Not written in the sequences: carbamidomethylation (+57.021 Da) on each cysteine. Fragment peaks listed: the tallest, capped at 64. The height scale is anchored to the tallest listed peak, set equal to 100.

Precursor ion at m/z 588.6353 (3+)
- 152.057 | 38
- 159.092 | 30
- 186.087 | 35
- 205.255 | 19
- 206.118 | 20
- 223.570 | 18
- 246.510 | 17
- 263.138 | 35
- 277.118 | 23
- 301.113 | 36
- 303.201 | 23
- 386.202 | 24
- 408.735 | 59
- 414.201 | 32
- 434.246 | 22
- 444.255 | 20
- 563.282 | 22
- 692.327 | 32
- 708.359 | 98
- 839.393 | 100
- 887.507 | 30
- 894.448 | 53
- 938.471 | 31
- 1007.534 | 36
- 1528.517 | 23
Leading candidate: NADLVIEAVFEEMGVK
Conf.: high
Modified residues: none; Formula: C78H126N18O26S; Calculated monoisotopic mass: 1762.8811 Da; Cleavages seen: 9 of 15; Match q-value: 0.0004; From protein: Fused 3-hydroxybutyryl-CoA epimerase and delta(3)-cis-delta(2)-trans-enoyl-CoA isomerase and enoyl-CoA hydratase 3-hydroxyacyl-CoA dehydrogenase (fadB, Q1LM92); Species: Cupriavidus metallidurans
Peak labels:
| m/z | ion |
|---|---|
| 303.201 | y3 +GVK |
| 434.246 | y4 +M |
| 563.282 | y5 +E |
| 692.327 | y6 +E |
| 839.393 | y7 +F |
| 938.471 | y8 +V |
| 186.087 | b2 +NA |
| 301.113 | b3 +D |
| 414.201 | b4 +L |
| 386.202 | a4 |

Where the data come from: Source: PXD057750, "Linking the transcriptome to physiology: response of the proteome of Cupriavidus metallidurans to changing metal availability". The sample derives from Cupriavidus metallidurans CH34. The sample: medium: Tris-buffered mineral salt medium with sodium gluconate. Proteolysis: trypsin. Tandem mass spectra were obtained on Orbitrap Exploris 480 by means of HCD fragmentation.